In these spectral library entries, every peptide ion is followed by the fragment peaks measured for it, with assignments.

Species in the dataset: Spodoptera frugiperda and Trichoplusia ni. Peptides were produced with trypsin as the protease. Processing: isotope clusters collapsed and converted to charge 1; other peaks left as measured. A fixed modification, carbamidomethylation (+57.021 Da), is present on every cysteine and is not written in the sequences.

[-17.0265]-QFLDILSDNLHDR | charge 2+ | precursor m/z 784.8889
120.081	7	F immonium
123.830	5	?
135.655	6	?
169.134	6	?
175.120	11	y1
178.238	12	?
194.185	6	?
201.123	8	LS internal
206.596	6	?
229.118	24	LD internal
265.361	6	?
372.192	15	b3
398.516	7	?
441.212	12	?
487.221	70	b4
572.310	8	a5
600.302	13	b5
654.339	14	y5
769.350	10	y6
856.395	100	y7
952.457	9	y8-NH3
969.483	81	y8
970.473	33	?
974.555	8	?
1197.591	12	y10
Certainty: high

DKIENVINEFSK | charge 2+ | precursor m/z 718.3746
120.081	11	F immonium
126.092	3	?
129.102	49	y1-H2O
136.076	10	?
143.484	3	?
147.112	22	y1
150.961	4	?
158.912	4	?
161.627	4	?
162.519	4	?
166.150	4	?
175.119	6	?
207.110	5	?
209.091	9	?
226.119	47	b2-H2O
234.145	20	y2
244.095	4	EN internal
244.130	48	b2
270.179	5	?
304.005	6	?
329.218	7	a3
339.204	8	b3-H2O
343.161	5	ENV internal
357.172	6	?
357.215	22	b3
381.215	27	y3
397.170	17	?
486.258	19	b4
605.922	5	?
624.301	31	y5
699.362	9	b6
709.360	6	?
737.384	44	y6
781.201	5	?
950.492	50	y8
1079.541	100	y9
1192.620	65	y10
1435.740	94	prec
Certainty: high

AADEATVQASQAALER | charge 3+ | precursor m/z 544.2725
129.102	3	?
133.931	2	?
136.076	3	?
143.081	5	b2
147.113	4	?
175.119	4	y1
178.238	6	?
201.123	10	TV internal
205.191	3	?
216.099	3	SQ internal
245.078	3	DE internal
258.104	3	b3
267.135	4	?
285.147	3	?
316.113	4	ADE internal
387.153	4	b4
417.247	5	y3
451.333	3	?
488.285	16	y4
508.318	6	?
526.325	100	?
559.321	25	y5
640.301	4	?
644.299	4	?
687.377	19	y6
774.409	23	y7
845.446	14	y8
850.135	3	?
973.507	6	y9
Certainty: high

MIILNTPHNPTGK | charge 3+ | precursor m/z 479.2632
120.081	4	?
129.102	7	y1-H2O
129.229	4	?
131.918	3	?
147.112	8	y1
151.286	3	?
155.526	4	?
159.113	50	?
172.116	25	?
175.119	7	?
178.210	18	?
187.108	37	y2-NH3
187.145	4	?
199.181	27	?
204.135	4	y2
210.001	5	?
217.137	66	a2
221.128	8	?
227.176	13	?
228.135	5	?
245.132	16	b2
309.154	5	?
329.174	13	?
331.176	4	?
333.472	4	?
375.697	4	y7²⁺
402.235	9	y4
451.231	5	?
539.783	7	y10²⁺
560.284	25	?
657.336	100	?
659.629	5	?
710.426	6	?
711.774	5	?
750.392	54	y7
770.420	9	?
782.429	6	?
833.458	5	?
851.444	8	y8
965.486	21	y9
966.476	6	?
1025.195	4	?
Certainty: high